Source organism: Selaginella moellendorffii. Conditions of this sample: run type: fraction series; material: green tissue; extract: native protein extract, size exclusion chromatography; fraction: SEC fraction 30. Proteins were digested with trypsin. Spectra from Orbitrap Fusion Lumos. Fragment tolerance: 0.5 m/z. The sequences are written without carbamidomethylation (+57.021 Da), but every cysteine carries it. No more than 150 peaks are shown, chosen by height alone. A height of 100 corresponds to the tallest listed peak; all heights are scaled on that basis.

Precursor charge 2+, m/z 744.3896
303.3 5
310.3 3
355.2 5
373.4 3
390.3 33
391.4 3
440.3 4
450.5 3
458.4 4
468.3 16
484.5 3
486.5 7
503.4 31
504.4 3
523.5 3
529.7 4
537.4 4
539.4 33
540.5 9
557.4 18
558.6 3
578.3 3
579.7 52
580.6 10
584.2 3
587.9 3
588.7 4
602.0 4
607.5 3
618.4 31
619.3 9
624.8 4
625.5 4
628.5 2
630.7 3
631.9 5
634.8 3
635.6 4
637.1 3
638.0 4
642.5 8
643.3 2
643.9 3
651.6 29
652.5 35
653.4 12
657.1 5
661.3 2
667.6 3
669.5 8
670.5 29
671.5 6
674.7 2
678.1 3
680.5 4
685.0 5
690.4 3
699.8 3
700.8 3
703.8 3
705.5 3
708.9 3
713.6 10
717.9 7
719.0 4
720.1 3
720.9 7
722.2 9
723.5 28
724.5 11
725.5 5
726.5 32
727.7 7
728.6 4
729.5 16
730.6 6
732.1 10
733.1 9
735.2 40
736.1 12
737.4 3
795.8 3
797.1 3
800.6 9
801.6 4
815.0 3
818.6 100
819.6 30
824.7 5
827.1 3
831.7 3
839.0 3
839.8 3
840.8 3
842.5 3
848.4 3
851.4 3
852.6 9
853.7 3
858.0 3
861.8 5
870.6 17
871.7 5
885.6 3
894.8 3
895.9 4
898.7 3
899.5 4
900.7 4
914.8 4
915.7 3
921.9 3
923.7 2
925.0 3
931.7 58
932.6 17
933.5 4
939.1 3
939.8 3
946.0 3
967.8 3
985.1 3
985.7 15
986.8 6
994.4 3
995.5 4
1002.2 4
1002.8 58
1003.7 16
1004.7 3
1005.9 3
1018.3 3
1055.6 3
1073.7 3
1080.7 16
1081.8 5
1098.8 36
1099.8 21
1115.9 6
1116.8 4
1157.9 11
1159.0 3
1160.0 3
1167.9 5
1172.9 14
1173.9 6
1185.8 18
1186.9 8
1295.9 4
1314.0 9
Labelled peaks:
303.3,y2
390.3,y3
391.4,y3 isotope
458.4,a5
468.3,b5-H2O
503.4,y4
504.4,y4 isotope
539.4,b6-H2O
540.5,b6-H2O isotope
557.4,b6
618.4,y5
619.3,y5 isotope
651.6,y12++
652.5,b7-H2O
653.4,b7-H2O isotope
670.5,b7
671.5,b7 isotope
713.6,a8
723.5,b8-H2O
724.5,b8-H2O isotope
729.5,y6-H2O
730.6,y6-H2O isotope
735.2,parent-H2O++
800.6,y7-H2O
818.6,y7
819.6,y7 isotope
852.6,b9-H2O
853.7,b9-H2O isotope
870.6,b9
871.7,b9 isotope
931.7,y8
932.6,y8 isotope
1002.8,y9
1003.7,y9 isotope
1080.7,b11-H2O
1081.8,b11-H2O isotope
1098.8,b11
1099.8,b11 isotope
1172.9,y11
1173.9,y11 isotope
1185.8,b12
1186.9,b12 isotope
ID: SVEGLALAEDISQR
Confidence in the match: 99%
Formula: C62H106N18O24 | Monoisotopic mass: 1486.7627 Da | Precursor error: +1.3 ppm | Backbone bonds with an ion: 9 of 13 | Measured neutral mass: 1486.765 Da